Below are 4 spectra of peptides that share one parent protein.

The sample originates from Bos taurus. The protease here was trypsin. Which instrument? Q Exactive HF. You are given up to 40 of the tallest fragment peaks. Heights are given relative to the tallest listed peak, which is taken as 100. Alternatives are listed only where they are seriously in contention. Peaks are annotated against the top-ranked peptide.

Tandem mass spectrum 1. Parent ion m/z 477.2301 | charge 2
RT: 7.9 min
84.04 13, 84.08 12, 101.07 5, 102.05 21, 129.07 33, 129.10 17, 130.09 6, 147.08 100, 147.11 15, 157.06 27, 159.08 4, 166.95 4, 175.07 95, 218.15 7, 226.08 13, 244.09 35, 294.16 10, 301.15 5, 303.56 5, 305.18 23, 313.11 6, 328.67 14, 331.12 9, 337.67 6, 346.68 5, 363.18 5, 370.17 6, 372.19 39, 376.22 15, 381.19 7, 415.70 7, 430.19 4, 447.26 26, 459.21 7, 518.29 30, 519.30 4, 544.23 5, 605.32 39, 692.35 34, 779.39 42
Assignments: [(147.11, "y1 +K"), (218.15, "y2 +A"), (305.18, "y3 +S"), (376.22, "y4 +A"), (447.26, "y5 +A"), (518.29, "y6 +A"), (605.32, "y7 +S"), (692.35, "y8 +S"), (346.68, "y8(2+)"), (779.39, "y9 +S"), (175.07, "b2 +SS"), (129.10, "y1-18"), (130.09, "y1-17"), (294.16, "y7-18(2+)"), (337.67, "y8-18(2+)"), (381.19, "y9-18(2+)"), (157.06, "b2-18"), (244.09, "b3-18"), (331.12, "b4-18"), (147.08, "a2"), (159.08, "int(SA)"), (301.15, "int(SAAA)"), (84.08, "immonium K-17")]
Leading candidate: SSSSSAAASAK - confident, 99%

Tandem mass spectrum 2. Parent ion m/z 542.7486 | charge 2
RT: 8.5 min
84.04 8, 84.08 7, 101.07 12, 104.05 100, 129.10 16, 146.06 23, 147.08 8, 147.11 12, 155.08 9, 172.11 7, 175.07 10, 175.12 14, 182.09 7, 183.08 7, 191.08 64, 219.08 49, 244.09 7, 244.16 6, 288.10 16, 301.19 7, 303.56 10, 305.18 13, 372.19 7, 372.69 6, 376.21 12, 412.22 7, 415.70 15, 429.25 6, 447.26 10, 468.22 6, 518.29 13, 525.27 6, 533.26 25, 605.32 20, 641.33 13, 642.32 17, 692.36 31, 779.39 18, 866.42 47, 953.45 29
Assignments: [(147.11, "y1 +K"), (305.18, "y3 +SA"), (376.21, "y4 +A"), (447.26, "y5 +A"), (518.29, "y6 +A"), (605.32, "y7 +S"), (692.36, "y8 +S"), (779.39, "y9 +S"), (866.42, "y10 +S"), (953.45, "y11 +S"), (219.08, "b2 +MS"), (129.10, "y1-18"), (429.25, "y5-18"), (468.22, "y11-18(2+)"), (288.10, "b3-18"), (191.08, "a2"), (147.08, "int(SS-28)"), (175.07, "int(SS)"), (84.08, "immonium K-17"), (104.05, "immonium M")]
Leading candidate: MSSSSSAAASAK - confident, 99%

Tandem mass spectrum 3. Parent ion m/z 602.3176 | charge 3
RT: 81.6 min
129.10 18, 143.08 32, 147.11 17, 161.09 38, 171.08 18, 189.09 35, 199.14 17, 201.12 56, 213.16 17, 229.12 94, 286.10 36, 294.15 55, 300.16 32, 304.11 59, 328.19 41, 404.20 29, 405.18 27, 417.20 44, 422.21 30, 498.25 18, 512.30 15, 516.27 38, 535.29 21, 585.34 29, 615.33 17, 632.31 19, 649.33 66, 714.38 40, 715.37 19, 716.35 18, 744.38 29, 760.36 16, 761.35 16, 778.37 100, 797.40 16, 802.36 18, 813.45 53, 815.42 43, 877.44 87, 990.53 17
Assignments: [(147.11, "y1 +K"), (294.15, "y2 +M(ox)"), (422.21, "y3 +Q"), (535.29, "y4 +L"), (649.33, "y5 +N"), (778.37, "y6 +E"), (877.44, "y7 +V"), (990.53, "y8 +I"), (189.09, "b2 +ST"), (304.11, "b3 +D"), (417.20, "b4 +L"), (516.27, "b5 +V"), (615.33, "b6 +V"), (744.38, "b7 +E"), (815.42, "b8 +A"), (129.10, "y1-18"), (404.20, "y3-18"), (405.18, "y3-17"), (585.34, "y5-64"), (632.31, "y5-17"), (714.38, "y6-64"), (760.36, "y6-18"), (761.35, "y6-17"), (813.45, "y7-64"), (171.08, "b2-18"), (286.10, "b3-18"), (498.25, "b5-18"), (797.40, "b8-18"), (161.09, "a2"), (199.14, "int(VV)"), (201.12, "int(DL-28)"), (213.16, "int(LV)"), (229.12, "int(DL)"), (300.16, "int(VEA)"), (328.19, "int(DLV)")]
Leading candidate: STDLVVEAIVENLQM(ox)K - confident, 99%

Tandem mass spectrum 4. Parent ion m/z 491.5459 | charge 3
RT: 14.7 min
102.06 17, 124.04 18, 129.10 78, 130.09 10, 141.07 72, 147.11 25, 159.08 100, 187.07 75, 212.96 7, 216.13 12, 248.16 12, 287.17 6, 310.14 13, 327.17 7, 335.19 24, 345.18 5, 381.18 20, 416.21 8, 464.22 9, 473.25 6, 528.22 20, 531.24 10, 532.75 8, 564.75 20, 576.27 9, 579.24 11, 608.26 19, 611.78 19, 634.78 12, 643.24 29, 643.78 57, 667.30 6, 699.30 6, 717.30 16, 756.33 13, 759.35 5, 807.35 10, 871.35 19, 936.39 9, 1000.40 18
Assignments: [(147.11, "y1 +K"), (310.14, "y2 +M(diox)"), (381.18, "y3 +A"), (528.22, "y4 +M(ox)"), (643.24, "y5 +D"), (756.33, "y6 +I"), (871.35, "y7 +D"), (1000.40, "y8 +E"), (564.75, "y9(2+) +K"), (608.26, "y10(2+) +S"), (643.78, "y11(2+) +A"), (187.07, "b2 +GE"), (717.30, "b7"), (129.10, "y1-18"), (130.09, "y1-17"), (464.22, "y4-64"), (579.24, "y5-64"), (807.35, "y7-64"), (532.75, "y9-64(2+)"), (576.27, "y10-64(2+)"), (611.78, "y11-64(2+)"), (634.78, "y11-18(2+)"), (699.30, "b7-18"), (159.08, "a2"), (216.13, "int(SK)"), (287.17, "int(ASK)"), (327.17, "int(SKE-18)"), (345.18, "int(SKE)"), (416.21, "int(EASK)"), (102.06, "immonium E")]
Leading candidate: GEASKEDIDM(ox)AM(diox)K - fairly confident, 90%

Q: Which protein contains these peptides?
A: Hydroxyacyl-coenzyme A dehydrogenase, mitochondrial (HADH, F1N338).

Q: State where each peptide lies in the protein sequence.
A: MSSSSSAAASAK (12-23), SSSSSAAASAK (13-23), STDLVVEAIVENLQMK (112-127), GEASKEDIDMAMK (237-249).

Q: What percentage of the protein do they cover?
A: 41 of 314 residues (13%).